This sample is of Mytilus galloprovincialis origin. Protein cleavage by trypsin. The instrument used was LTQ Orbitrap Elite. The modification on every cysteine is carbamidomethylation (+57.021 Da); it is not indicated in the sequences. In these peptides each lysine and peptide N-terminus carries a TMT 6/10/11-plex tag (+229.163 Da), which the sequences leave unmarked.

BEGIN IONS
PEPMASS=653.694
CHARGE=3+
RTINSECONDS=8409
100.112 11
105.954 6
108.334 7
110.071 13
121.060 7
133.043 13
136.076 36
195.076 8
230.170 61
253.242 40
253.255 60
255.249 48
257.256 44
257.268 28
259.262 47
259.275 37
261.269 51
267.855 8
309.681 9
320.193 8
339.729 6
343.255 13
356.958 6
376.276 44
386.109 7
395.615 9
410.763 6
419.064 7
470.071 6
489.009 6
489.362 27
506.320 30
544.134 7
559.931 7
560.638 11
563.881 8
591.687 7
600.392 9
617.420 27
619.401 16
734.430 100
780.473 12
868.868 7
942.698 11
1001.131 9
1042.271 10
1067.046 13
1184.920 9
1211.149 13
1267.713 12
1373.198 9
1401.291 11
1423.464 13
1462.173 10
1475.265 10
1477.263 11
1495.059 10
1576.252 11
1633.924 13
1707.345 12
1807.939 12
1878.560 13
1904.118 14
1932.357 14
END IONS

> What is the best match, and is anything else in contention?
IYIDPTCSYQLK
Confidence: confident

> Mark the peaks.
ion	m/z
imm(C(cam))	133.04
imm(Y)	136.08
intact tag	230.17
b1	343.26
y1	376.28
y2	489.36
b2	506.32
y3-NH3	600.39
y3	617.42
b3	619.40
b4	734.43

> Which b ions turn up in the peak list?
b1, b2, b3 and b4.

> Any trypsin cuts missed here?
No site was missed.

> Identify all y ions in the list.
y1, y2 and y3.